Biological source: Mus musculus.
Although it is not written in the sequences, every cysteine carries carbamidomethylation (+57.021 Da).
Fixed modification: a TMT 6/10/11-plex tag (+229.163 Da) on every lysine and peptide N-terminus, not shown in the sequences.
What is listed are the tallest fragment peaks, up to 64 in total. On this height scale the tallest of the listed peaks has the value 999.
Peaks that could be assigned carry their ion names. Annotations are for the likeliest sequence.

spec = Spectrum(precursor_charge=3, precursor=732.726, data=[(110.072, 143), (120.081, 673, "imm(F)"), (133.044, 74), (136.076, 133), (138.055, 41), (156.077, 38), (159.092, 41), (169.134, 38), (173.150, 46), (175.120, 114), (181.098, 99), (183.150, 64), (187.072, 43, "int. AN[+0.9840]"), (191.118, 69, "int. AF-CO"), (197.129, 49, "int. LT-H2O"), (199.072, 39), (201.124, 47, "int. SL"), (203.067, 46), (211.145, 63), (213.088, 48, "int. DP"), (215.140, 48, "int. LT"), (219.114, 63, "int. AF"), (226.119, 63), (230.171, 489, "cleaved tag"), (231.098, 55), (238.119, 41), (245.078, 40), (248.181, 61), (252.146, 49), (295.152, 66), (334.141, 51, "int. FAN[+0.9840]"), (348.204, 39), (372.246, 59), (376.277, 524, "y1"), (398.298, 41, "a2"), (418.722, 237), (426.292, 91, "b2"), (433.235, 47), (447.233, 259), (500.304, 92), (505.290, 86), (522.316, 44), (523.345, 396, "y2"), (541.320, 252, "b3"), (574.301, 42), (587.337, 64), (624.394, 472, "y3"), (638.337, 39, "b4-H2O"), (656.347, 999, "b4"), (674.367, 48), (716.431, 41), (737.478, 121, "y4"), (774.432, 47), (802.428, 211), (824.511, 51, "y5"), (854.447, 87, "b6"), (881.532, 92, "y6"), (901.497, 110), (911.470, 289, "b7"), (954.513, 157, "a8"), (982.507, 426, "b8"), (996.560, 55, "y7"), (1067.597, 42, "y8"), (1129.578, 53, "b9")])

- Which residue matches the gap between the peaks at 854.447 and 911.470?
  The spacing of 57.023 matches glycine (G), whose residue mass is 57.021.

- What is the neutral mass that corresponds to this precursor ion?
  2195.156 Da, from (m/z − 1.00728) × 3.

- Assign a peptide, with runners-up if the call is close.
  PVDDPTGAFAN[+0.9840]GSLTFK (confidence 99%)